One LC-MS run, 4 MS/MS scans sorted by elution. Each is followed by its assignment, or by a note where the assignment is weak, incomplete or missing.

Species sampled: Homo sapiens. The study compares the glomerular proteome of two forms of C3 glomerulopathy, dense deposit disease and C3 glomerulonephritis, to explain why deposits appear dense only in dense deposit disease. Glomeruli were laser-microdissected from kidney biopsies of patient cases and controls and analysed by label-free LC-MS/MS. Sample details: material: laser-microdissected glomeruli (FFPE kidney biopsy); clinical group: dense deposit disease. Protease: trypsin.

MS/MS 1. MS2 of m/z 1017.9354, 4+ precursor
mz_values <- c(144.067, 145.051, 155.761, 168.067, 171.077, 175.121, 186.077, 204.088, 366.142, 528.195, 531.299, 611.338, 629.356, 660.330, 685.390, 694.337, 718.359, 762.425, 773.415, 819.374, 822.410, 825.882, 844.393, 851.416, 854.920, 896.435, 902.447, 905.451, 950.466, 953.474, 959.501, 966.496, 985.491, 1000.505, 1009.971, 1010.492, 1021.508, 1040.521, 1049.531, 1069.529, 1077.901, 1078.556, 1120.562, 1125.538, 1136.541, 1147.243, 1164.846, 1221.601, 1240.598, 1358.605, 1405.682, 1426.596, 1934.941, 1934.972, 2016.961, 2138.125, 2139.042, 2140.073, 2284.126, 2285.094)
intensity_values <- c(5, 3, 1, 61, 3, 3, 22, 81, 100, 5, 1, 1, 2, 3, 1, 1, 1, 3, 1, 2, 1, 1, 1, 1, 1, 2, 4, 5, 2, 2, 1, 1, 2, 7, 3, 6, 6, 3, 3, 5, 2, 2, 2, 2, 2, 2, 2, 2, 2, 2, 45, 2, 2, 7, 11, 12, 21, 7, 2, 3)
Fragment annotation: y1 (175.121), y4 (531.299), y5 (660.330), y6 (773.415), y7 (902.447), y8 (1049.531), y9 (1120.562), y10 (1221.601), ox HexNAc fragment (144.067), ox HexNAc-2H2O (168.067), ox HexNAc-H2O (186.077), ox HexNAc (204.088), ox HexHexNAc (366.142), ox Hex2HexNAc (528.195), Y1(2+) (1069.529), Y0 (1934.941), Y1+Fuc (2284.126)
Best candidate: TLAGENQTAFEIEELNR plus an N-glycan near 2134 Da; its composition is open
Posterior probability: 90%
Other candidates: none

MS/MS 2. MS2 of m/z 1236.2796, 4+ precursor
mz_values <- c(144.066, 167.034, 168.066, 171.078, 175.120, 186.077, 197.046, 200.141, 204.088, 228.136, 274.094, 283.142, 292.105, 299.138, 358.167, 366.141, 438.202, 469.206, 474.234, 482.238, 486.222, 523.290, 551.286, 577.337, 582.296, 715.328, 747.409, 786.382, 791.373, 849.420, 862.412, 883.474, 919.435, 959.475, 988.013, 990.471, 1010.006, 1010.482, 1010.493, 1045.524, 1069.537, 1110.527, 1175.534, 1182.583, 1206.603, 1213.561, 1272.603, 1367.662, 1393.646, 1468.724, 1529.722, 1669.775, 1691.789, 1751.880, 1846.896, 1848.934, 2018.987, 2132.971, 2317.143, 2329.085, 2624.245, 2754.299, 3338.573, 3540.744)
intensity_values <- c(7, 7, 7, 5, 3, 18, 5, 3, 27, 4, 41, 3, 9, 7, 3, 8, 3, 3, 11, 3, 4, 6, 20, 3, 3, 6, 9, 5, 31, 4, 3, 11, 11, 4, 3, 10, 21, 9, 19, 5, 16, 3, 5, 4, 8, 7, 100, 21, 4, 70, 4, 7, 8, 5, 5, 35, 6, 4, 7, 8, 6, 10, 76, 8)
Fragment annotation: no ion series assigned
Best candidate: not identified

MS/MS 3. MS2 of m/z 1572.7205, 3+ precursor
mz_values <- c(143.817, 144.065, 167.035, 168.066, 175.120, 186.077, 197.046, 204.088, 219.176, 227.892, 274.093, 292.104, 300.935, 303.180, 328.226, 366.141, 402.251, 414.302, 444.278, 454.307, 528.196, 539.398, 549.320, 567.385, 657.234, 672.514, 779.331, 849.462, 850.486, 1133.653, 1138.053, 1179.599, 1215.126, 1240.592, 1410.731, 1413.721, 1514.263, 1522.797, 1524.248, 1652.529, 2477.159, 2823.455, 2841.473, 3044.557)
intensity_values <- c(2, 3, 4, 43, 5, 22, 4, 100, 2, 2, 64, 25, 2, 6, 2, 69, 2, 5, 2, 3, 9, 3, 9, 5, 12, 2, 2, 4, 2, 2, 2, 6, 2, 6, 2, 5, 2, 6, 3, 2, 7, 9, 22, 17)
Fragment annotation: y1 (175.120), y2 (303.180), y3 (402.251), y4 (549.320), y7 (849.462), y10 (1179.599), y12 (1413.721), y20(2+) (1138.053), b5 (454.307), b6 (567.385), b12-18 (1133.653), a6 (539.398), ox HexNAc fragment (144.065), ox HexNAc-2H2O (168.066), ox HexNAc-H2O (186.077), ox HexNAc (204.088), ox NeuAc-H2O (274.093), ox NeuAc (292.104), ox HexHexNAc (366.141), ox Hex2HexNAc (528.196), ox HexHexNAcNeuAc (657.234), Y1(2+) (1522.797), Y0 (2841.473), Y1 (3044.557)
Best candidate: LLLGGLPESGTIYN(HexNAc3Hex6NeuAc1)FSGC(cam)ISNVFVQR as its M+2 isotope
Posterior probability: 90%
Other candidates: none

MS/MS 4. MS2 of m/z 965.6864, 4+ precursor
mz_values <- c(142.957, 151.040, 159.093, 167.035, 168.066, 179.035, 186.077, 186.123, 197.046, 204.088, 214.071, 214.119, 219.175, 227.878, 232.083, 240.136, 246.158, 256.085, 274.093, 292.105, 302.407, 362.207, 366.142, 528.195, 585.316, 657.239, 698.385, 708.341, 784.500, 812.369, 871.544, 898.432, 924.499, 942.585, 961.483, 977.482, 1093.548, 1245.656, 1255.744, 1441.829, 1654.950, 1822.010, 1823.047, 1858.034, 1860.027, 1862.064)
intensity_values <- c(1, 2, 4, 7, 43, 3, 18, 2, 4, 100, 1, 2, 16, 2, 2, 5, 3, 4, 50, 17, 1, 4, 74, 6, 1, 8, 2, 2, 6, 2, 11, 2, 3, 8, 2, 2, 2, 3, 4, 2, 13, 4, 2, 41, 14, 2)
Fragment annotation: y2 (246.158), y7 (784.500), y8 (871.544), y9 (942.585), y12 (1255.744), y14 (1441.829), b2 (214.119), a2 (186.123), ox HexNAc-2H2O (168.066), ox HexNAc-H2O (186.077), ox HexNAc (204.088), ox NeuAc-H2O (274.093), ox NeuAc (292.105), ox HexHexNAc (366.142), ox Hex2HexNAc (528.195), ox HexHexNAcNeuAc (657.239), Y0 (1654.950), Y1 (1858.034)
Best candidate: N(HexNAc4Hex5NeuAc2)VSVEALASALQLLAR
Posterior probability: 90%
Other candidates: none